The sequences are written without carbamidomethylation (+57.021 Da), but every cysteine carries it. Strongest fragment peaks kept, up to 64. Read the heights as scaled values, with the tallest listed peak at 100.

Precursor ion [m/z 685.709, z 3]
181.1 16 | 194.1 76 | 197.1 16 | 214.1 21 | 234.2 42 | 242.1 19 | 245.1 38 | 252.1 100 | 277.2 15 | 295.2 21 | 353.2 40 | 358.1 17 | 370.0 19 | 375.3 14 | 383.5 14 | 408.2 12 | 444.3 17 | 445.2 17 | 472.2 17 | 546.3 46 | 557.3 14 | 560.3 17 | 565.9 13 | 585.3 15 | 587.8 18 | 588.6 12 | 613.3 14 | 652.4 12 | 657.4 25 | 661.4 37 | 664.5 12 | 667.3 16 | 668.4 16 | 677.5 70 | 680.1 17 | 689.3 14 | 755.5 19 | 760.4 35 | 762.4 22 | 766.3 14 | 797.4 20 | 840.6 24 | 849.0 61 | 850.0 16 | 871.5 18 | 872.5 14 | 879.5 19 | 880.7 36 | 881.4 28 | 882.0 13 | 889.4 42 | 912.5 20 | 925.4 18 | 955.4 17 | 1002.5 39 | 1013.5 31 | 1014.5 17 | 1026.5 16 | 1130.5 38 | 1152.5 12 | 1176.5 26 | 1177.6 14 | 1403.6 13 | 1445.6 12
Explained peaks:
252.1  y2 +PK[Label:13C(6)15N(2)]
445.2  y4 +GK[Label:13C(6)15N(2)]
546.3  y5 +T
661.4  y6 +D
797.4  y7 +K[Label:13C(6)15N(2)]
912.5  y8 +D
1013.5  y9 +T
1176.5  y10 +Y
1403.6  y12 +NL
880.7  y15^2+ +PM[Oxidation]I
587.8  y15^3+
295.2  b3 +TGK[Label:13C(6)15N(2)]
197.1  b4^2+ +P
766.3  b7 +M[Oxidation]IN
879.5  b8 +L
755.5  b13^2+
234.2  y2-18
277.2  b3-18
652.4  b6 or y17^3+
689.3  b12-17^2+ or b12-18^2+
1014.5  y9 13C
1177.6  y10 13C
Rank 1: TGK[Label:13C(6)15N(2)]PM[Oxidation]INLYTDK[Label:13C(6)15N(2)]DTGK[Label:13C(6)15N(2)]PK[Label:13C(6)15N(2)]
Match probability: 0.99
Other candidates: nothing close
Modifications: a heavy SILAC label on K3, oxidation on M5, a heavy SILAC label on K12, a heavy SILAC label on K16 and a heavy SILAC label on K18
Monoisotopic mass: 2054.1024 Da
Explained intensity: 36%
Protein: TATA-binding protein-associated factor 2N (TAF15, Q92804)
Species: Homo sapiens
Observed mass: 2054.105 Da
Residues the ladder does not order: T1-K3, M5-I6, G15-K16, P17-K18

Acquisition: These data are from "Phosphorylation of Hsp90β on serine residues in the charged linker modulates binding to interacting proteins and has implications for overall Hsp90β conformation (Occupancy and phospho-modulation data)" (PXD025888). The sample is from Homo sapiens. Instrument | Orbitrap Fusion. Fragments were measured at unit resolution, so match them within 0.5 m/z.